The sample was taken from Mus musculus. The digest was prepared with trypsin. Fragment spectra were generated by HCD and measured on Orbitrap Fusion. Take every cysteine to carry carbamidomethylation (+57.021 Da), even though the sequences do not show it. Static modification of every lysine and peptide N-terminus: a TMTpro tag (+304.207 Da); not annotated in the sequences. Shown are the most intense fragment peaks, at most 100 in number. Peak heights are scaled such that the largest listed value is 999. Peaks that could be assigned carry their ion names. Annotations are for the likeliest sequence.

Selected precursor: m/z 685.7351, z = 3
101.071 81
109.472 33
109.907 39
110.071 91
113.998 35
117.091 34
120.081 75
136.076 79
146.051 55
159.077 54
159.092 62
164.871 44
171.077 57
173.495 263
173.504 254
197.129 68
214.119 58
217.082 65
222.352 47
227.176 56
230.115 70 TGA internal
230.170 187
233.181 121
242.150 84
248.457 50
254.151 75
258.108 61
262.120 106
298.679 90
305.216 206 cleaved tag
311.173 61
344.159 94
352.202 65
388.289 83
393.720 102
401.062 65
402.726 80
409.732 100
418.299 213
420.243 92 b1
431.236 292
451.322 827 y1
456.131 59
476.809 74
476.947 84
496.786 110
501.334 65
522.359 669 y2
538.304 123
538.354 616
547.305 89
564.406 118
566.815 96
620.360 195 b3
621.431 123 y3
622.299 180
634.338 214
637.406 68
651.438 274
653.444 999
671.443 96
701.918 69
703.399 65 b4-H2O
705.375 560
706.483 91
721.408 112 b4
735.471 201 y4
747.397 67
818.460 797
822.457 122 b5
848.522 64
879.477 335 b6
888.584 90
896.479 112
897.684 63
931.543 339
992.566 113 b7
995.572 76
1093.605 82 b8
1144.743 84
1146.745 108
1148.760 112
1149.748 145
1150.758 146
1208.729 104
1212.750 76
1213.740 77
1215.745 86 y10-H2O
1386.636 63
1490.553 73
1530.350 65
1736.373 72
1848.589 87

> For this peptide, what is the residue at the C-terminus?
Lysine, K.

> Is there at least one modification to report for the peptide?
No, nothing to report.

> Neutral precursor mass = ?
2054.183 Da = 3 × (m/z − 1.00728).

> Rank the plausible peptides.
DTVTTGLTGAVNVAK
Probability: 99%
Probable co-eluting peptide: EAEALIQSEQLSK/3 at m/z 685.39, with y2 538.354, b3 634.338, y3 651.438, b4 705.375, b5 818.460, b6 931.543, y6 995.572